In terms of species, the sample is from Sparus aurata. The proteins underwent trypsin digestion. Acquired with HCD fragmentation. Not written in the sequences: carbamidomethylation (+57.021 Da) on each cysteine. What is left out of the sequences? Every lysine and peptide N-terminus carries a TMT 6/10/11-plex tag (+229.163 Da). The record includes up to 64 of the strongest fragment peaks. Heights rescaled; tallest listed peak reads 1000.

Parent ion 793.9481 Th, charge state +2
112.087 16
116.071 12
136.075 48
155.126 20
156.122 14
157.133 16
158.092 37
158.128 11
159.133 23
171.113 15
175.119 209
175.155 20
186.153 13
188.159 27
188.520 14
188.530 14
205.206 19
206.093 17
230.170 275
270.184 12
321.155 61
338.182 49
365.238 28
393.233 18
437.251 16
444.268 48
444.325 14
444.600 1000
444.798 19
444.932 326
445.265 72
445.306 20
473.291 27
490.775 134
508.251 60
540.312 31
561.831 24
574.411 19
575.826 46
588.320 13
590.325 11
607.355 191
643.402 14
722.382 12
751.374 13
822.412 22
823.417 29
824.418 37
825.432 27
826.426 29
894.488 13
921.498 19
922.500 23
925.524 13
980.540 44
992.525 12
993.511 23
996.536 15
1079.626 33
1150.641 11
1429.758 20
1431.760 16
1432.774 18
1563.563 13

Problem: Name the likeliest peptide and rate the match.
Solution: YDKDVAVYR - 99%

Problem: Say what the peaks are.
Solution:
112.087,Imm-R-NH3
136.075,Imm-Y
158.092,y1-NH3+
175.119,y1+
230.170,whole tag
270.184,int. VAV
321.155,y2-NH3+
338.182,y2+
365.238,a1+
393.233,b1+
437.251,y3+
490.775,b4++
508.251,b2+
540.312,b5++
575.826,b6++
588.320,int. DKD
590.325,y5-NH3+
607.355,y5+
643.402,int. KDVA
722.382,y6+
980.540,b4+
1079.626,b5+
1150.641,b6+

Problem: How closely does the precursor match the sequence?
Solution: Using the theoretical m/z of 793.9508, one obtains an error of -3.4 ppm.

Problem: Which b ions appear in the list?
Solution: b1, b2, b4, b5 and b6.